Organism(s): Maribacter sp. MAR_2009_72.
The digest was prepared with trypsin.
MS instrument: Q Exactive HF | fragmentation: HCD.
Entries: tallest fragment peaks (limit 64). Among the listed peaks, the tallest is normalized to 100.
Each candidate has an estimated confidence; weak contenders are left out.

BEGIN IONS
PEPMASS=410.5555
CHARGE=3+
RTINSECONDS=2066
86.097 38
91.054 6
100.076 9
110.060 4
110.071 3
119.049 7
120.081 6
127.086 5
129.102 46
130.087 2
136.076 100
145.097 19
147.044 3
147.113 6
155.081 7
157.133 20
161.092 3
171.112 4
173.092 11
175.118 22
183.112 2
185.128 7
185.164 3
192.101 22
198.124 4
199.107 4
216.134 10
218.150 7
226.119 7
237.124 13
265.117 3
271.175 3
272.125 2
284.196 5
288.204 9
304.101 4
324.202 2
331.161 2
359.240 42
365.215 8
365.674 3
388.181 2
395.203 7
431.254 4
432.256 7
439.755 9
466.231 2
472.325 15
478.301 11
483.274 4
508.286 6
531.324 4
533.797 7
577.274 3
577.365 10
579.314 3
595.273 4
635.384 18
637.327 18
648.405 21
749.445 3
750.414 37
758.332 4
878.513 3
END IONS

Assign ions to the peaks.
y1 +R: 175.118
y2 +I: 288.204
y3 +A: 359.240
y4 +L: 472.325
y5 +Y: 635.384
y6 +D: 750.414
y7 +K: 878.513
y7^2+: 439.755
y8^2+ +S: 483.274
y9^2+ +T: 533.797
b2 +YT: 265.117
b5 +SKD: 595.273
b6 +Y: 758.332
y2-17: 271.175
a2: 237.124
int(LA-28): 157.133
int(LA): 185.128
int(SK-18): 198.124
int(SK): 216.134
int(SKD): 331.161
L/I immonium: 86.097
Y immonium: 136.076

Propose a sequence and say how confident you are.
YTSKDYLAIR
Certainty: very high
Other possibilities: none

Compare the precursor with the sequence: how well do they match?
The error is -0.4 ppm relative to the theoretical m/z of 410.5557.

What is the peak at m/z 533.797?
What appears at m/z 533.797 is y9^2+, namely the last 9 residues (TSKDYLAIR), charge 2+.